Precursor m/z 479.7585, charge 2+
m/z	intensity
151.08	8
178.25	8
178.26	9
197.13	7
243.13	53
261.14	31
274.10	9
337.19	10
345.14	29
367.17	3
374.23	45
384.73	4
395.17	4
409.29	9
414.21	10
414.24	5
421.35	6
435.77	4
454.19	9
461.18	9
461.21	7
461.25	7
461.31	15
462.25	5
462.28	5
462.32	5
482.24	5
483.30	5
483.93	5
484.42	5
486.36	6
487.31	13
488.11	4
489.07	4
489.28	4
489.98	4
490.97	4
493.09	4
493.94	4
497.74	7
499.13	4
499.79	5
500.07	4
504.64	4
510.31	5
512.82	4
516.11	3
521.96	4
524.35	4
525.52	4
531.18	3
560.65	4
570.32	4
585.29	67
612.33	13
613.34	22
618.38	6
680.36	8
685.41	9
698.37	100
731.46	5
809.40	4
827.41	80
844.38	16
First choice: TGDPTLLEL, probability 98%
Mods: none; Theoretical neutral mass: 957.5019 Da; From protein: ER degradation-enhancing alpha-mannosidase-like protein 2 (EDEM2, Q9BV94); Organism: Homo sapiens
What each peak is: 698.37 b7, 827.41 b8, 585.29 b6, 243.13 y2-H2O, 374.23 y3, 261.14 y2, 487.31 y4, 274.10 b3, 454.19 b5-H2O, 685.41 y6, 680.36 b7-H2O, 809.40 b8-H2O

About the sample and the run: The sample comes from Homo sapiens. Digestion: none; peptides measured without protease treatment. Recorded with CID fragmentation (instrument: Orbitrap Fusion Lumos).